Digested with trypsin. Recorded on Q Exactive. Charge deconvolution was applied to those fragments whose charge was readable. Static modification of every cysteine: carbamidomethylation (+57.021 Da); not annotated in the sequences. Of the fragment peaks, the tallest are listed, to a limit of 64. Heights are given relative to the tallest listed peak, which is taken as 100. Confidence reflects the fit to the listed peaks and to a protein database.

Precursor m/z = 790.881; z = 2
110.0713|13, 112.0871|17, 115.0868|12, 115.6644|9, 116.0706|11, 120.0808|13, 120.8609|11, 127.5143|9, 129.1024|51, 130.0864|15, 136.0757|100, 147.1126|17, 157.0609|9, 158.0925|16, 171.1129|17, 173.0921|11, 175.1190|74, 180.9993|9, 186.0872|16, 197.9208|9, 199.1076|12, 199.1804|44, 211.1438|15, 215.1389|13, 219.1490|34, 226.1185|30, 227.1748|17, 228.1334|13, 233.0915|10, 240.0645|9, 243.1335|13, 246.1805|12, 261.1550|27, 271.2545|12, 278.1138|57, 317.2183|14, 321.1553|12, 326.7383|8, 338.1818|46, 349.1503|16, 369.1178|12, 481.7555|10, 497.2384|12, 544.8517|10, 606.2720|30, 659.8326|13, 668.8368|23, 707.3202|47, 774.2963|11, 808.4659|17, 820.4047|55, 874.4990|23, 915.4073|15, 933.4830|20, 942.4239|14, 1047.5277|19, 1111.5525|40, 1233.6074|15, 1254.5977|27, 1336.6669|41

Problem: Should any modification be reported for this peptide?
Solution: None to report.

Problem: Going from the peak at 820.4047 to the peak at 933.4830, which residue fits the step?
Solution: A residue mass of 113.0841, that of leucine or isoleucine (L/I), matches the observed gap of 113.0783.

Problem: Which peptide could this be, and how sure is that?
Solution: YNANANIITTEDNK
Confidence: 0.99
Alternative assignments: -

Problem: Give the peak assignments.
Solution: y1 147.1126, y2 261.1550, y5 606.2720, y6 707.3202, y7 820.4047, y8 933.4830, y9 1047.5277, b2 278.1138, b3 349.1503, y1-H2O 129.1024, y1-NH3 130.0864, a3 321.1553, immonium Y 136.0757

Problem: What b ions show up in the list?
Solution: b2 and b3.

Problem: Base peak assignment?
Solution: What appears at m/z 136.0757 is immonium Y, namely the immonium ion of tyrosine.

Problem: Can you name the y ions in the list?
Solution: y1, y2, y5, y6, y7, y8 and y9.

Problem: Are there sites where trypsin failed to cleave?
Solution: There are none.